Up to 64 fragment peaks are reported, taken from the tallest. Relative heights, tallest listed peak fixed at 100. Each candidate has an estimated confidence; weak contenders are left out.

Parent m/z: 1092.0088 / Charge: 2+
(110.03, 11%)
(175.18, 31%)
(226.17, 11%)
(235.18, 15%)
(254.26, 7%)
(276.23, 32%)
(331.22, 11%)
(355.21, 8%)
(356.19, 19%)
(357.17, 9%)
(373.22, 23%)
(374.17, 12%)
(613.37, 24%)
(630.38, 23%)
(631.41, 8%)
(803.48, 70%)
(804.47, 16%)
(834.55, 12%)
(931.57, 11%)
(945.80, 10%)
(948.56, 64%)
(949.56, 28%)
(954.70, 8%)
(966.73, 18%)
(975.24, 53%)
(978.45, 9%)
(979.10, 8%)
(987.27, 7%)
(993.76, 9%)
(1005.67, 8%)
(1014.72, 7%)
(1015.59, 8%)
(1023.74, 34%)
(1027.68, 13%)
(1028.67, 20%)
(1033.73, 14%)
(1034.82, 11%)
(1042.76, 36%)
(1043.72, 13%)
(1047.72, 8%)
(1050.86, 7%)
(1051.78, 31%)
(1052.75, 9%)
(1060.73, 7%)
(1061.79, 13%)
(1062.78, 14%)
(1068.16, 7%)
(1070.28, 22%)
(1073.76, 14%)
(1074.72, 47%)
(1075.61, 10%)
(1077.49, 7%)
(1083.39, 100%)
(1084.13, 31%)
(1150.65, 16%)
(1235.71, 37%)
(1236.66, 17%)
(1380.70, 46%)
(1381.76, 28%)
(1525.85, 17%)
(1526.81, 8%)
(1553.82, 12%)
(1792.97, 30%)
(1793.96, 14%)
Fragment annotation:
m/z 175.18: y1 +R
m/z 276.23: y2 +T
m/z 630.38: y5 +PQE
m/z 834.55: y7 +GF
m/z 948.56: y8 +N
m/z 1150.65: y10 +SD
m/z 1380.70: y12 +TE
m/z 1792.97: y16
m/z 975.24: y17(2+) +R
m/z 1023.74: y18(2+) +P
m/z 235.18: b2 +HP
m/z 803.48: b7
m/z 1235.71: b11
m/z 1553.82: b14 +NGF
m/z 954.70: b17(2+) +PQE
m/z 613.37: y5-NH3
m/z 931.57: y8-NH3
m/z 1014.72: y18-H2O(2+)
m/z 373.22: b3-H2O
m/z 1015.59: b9-H2O
m/z 1005.67: a9
m/z 1083.39: precursor-H2O(2+)
m/z 631.41: y5 iso1
m/z 804.47: b7 iso1
m/z 949.56: y8 iso1
m/z 1236.66: b11 iso1
m/z 1381.76: y12 iso1
m/z 1793.96: y16 iso1
Shortlist:
* HPRPSLDTESDNGFPQETR - 0.99
Modified residues: none; Error: -0.4 ppm; Backbone bonds with an ion: 10 of 18; Protein: Uncharacterized protein (TGME49_234250, S8ETW5); Taxon: Toxoplasma gondii; Precursor neutral mass: 2182.003 Da; Order not fixed by the main ion series: P4-D7, T8-E9, S10-D11, G13-F14, P15-E17

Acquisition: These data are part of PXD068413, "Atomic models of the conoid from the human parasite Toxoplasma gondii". The sample derives from Toxoplasma gondii. Proteins were subjected to digestion with trypsin. MS used: Orbitrap Eclipse. The fragment scans are low resolution (about ±0.5 m/z).